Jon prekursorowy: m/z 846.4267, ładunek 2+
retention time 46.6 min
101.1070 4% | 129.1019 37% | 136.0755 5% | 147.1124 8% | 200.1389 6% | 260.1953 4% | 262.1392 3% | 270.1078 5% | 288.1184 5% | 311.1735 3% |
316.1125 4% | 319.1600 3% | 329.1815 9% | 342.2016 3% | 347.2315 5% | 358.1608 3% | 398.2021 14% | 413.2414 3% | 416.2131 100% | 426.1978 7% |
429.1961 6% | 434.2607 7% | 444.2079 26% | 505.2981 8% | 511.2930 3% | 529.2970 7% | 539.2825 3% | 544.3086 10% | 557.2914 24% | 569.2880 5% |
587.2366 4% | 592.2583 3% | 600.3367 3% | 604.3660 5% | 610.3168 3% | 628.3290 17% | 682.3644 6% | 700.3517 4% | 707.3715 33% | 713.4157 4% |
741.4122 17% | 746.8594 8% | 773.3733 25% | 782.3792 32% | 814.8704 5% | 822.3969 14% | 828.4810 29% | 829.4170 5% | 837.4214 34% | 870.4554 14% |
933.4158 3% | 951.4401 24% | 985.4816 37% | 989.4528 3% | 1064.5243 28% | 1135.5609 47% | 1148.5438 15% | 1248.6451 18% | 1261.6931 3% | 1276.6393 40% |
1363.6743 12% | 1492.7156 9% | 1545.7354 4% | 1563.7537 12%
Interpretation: KAEDIALEDYKPGDK
ID confidence: secure
Mods: none; Molecular formula: C74H118N18O27; Calculated mass: 1690.8414 Da; Precursor mass error: -1.5 ppm; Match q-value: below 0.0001; Source protein: Isoleucine--tRNA ligase (ileS, A0A6N2TT18); Protein's organism: Bacteroides intestinalis; Measured neutral mass: 1690.839 Da; Order not shown by the fragments: none
Matched peaks: 101.1070 [a1], 129.1019 [y1-18], 136.0755 [immonium Y], 147.1124 [y1], 200.1389 [b2], 262.1392 [y2], 270.1078 [internal PGD], 311.1735 [b3-18], 316.1125 [internal AED], 319.1600 [y3], 329.1815 [b3], 358.1608 [internal EDI], 398.2021 [y4-18], 413.2414 [internal DIAL], 416.2131 [y4], 426.1978 [b4-18], 429.1961 [internal AEDI], 444.2079 [b4], 529.2970 [a5], 539.2825 [b5-18], 544.3086 [y5], 557.2914 [b5], 600.3367 [a6], 610.3168 [b6-18], 628.3290 [b6], 707.3715 [y6], 713.4157 [a7], 741.4122 [b7], 746.8594 [y13^2], 773.3733 [b14^2], 782.3792 [y14^2], 822.3969 [y7], 837.4214 [precursor-18^2], 870.4554 [b8], 951.4401 [y8], 985.4816 [b9], 1064.5243 [y9], 1135.5609 [y10], 1148.5438 [b10], 1248.6451 [y11], 1276.6393 [b11], 1363.6743 [y12], 1492.7156 [y13], 1545.7354 [b14], 1563.7537 [y14]

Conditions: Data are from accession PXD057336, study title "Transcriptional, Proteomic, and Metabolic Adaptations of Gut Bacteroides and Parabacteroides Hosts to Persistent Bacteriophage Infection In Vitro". The sample was digested using trypsin. Acquisition details: instrument Orbitrap Exploris 480, fragmentation HCD.